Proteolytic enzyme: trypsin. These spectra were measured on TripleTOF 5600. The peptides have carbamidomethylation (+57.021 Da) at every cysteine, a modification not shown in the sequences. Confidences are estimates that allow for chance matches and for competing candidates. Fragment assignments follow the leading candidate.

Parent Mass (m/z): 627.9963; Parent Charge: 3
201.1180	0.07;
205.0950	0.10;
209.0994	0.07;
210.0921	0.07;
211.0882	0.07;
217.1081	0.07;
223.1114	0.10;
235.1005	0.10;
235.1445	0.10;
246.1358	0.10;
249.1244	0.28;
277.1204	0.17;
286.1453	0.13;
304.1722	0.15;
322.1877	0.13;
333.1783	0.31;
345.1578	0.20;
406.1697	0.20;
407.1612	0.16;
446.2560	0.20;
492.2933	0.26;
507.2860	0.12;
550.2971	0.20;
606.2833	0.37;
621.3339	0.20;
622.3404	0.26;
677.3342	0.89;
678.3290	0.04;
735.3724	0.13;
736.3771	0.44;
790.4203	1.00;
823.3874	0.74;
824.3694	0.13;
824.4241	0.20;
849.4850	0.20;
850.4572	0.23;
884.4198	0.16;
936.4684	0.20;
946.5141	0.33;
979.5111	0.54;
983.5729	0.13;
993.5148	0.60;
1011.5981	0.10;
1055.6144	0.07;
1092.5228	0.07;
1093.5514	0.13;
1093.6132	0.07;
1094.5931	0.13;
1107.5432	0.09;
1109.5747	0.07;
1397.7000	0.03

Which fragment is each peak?
333.1783: y3 +GEK
446.2560: y4 +I
606.2833: y5 +C
677.3342: y6 +A
790.4203: y7 +I
946.5141: y9 +GV
492.2933: b5
621.3339: b6 +E
823.3874: b8 +SD
936.4684: b9 +L
993.5148: b10 +G
322.1877: internal HAL
345.1578: internal IAC

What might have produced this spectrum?
VAHALESDLGVIACIGEK - confident, 99%